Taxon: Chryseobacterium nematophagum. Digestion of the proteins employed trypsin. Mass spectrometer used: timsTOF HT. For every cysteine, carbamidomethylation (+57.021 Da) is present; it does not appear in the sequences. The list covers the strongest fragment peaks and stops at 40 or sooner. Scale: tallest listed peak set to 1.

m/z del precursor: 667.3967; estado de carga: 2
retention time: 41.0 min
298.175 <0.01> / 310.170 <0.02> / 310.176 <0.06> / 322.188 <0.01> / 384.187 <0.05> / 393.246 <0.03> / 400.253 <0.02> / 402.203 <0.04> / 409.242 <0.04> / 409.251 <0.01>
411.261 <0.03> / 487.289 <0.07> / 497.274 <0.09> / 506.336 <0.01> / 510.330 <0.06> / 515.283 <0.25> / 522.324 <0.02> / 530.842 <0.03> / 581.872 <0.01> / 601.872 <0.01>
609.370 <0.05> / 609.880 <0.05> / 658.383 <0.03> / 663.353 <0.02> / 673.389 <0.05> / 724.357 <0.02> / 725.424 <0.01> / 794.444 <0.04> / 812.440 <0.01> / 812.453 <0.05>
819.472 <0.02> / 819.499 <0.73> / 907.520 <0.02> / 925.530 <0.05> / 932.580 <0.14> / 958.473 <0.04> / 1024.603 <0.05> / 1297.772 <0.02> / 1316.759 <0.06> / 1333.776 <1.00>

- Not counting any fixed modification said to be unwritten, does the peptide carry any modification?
  Negative.

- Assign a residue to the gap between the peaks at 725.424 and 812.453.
  Spacing 87.029 -> serine (S), residue mass 87.032.

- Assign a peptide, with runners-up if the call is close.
  DGTKIPISIVYK (99%)

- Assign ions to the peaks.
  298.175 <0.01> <internal-PIS> / 310.170 <0.02> <?> / 310.176 <0.06> <y2> / 322.188 <0.01> <?> / 384.187 <0.05> <b4-H2O> / 393.246 <0.03> <?> / 400.253 <0.02> <internal-GTKI> / 402.203 <0.04> <b4> / 409.242 <0.04> <y3> / 409.251 <0.01> <?>
411.261 <0.03> <internal-IPIS> / 487.289 <0.07> <a5> / 497.274 <0.09> <b5-H2O> / 506.336 <0.01> <?> / 510.330 <0.06> <internal-PISIV> / 515.283 <0.25> <b5> / 522.324 <0.02> <y4> / 530.842 <0.03> <y9++> / 581.872 <0.01> <?> / 601.872 <0.01> <?>
609.370 <0.05> <y5> / 609.880 <0.05> <y11++> / 658.383 <0.03> <parent-H2O++> / 663.353 <0.02> <?> / 673.389 <0.05> <internal-PISIVY> / 724.357 <0.02> <?> / 725.424 <0.01> <b7> / 794.444 <0.04> <b8-H2O> / 812.440 <0.01> <?> / 812.453 <0.05> <b8>
819.472 <0.02> <?> / 819.499 <0.73> <y7> / 907.520 <0.02> <b9-H2O> / 925.530 <0.05> <b9> / 932.580 <0.14> <y8> / 958.473 <0.04> <?> / 1024.603 <0.05> <b10> / 1297.772 <0.02> <?> / 1316.759 <0.06> <?> / 1333.776 <1.00> <parent>

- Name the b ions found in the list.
  b4, b5, b7, b8, b9 and b10.

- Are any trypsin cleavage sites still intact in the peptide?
  1, located after K4.